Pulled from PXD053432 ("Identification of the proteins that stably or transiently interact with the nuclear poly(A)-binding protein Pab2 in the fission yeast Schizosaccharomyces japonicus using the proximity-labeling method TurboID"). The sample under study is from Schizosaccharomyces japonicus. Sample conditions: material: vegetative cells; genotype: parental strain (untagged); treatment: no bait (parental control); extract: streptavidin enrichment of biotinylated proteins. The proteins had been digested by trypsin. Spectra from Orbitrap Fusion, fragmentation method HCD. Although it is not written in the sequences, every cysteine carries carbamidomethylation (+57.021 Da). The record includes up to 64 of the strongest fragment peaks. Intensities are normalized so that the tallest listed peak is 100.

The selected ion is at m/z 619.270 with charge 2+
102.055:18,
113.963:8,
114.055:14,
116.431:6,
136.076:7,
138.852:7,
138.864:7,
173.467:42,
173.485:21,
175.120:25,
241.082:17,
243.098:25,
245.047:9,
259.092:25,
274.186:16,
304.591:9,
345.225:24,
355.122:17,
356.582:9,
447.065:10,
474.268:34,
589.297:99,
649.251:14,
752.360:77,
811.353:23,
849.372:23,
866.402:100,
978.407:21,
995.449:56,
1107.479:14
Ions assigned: 102.055 [immonium E], 114.055 [b1], 136.076 [immonium Y], 175.120 [y1], 241.082 [int EE-H2O], 243.098 [b2], 259.092 [int EE], 274.186 [y2], 345.225 [y3], 474.268 [y4], 589.297 [y5], 649.251 [b5], 752.360 [y6], 849.372 [y7-NH3], 866.402 [y7], 995.449 [y8]
Proposed sequence: [Acetyl]-AEENYDEAVR [confident]
Formula: C51H76N14O22
Matched intensity: 74%
Bond coverage: 9 of 9
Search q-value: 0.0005
Species: Schizosaccharomyces japonicus
Observed mass: 1236.525 Da